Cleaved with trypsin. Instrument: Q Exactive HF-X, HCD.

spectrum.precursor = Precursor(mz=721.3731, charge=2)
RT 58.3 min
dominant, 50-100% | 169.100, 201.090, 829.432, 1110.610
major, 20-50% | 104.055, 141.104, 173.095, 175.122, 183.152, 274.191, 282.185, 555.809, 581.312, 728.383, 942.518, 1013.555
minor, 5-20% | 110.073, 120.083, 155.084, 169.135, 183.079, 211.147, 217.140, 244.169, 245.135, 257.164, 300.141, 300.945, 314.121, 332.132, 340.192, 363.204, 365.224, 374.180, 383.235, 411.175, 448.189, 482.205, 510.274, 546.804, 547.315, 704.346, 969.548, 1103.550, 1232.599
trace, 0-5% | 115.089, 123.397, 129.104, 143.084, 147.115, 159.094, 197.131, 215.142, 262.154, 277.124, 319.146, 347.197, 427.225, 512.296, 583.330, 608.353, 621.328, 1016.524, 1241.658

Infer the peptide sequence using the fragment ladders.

With m/z 721.3731 and charge 2+, the precursor has a neutral mass of 1440.732 Da.

y fragments, read from the C-terminus, starting with one water and one proton (19.018):
y1 175.122: +156.104 = R
y2 262.154: +87.032 = S
y3 363.204: +101.050 = T
y4 510.274: +147.070 = F
y5 581.312: +71.038 = A
y6 728.383: +147.071 = F
y7 829.432: +101.049 = T
y8 942.518: +113.086 = L/I
y9 1013.555: +71.037 = A
y10 1110.610: +97.055 = P
y11 1241.658: +131.048 = M
Remainder from the last y ion to MH+: 200.08 = tentatively A + E, order unknown

Beginning at a proton (1.007), read the b ions from the N-terminus:
b2 201.090: +200.083 = tentatively A + E, order unknown
b3 332.132: +131.042 = M

Together the steps give [gap 200.083]MPALTFAFTSR, with each open stretch written as its mass. Leu and Ile weigh the same, so both are written L.

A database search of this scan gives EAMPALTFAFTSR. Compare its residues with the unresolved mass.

- EA: calculated 200.080, observed 200.083
Its calculated mass is 1440.707 Da, and the precursor gives 1440.732.

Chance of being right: 0.99
Peak labels:
- y10, 1110.610
- b2, 201.090
- y7, 829.432
- int PA, 169.100
- immonium M, 104.055
- y8, 942.518
- y10^2+, 555.809
- y6, 728.383
- y1, 175.122
- int PAL, 282.185
- a2, 173.095
- y9, 1013.555
- y5, 581.312
- int PA-CO, 141.104
- b2-H2O, 183.079
- y4, 510.274
- int PALT, 383.235
- y3, 363.204
- y10-H2O^2+, 546.804
- b3, 332.132
- b4-H2O, 411.175
- immonium F, 120.083
- b3-H2O, 314.121
- int AMP, 300.141
- y11^2+, 621.328
- y2, 262.154
- int LT-H2O, 197.131
- y11, 1241.658
- int LT, 215.142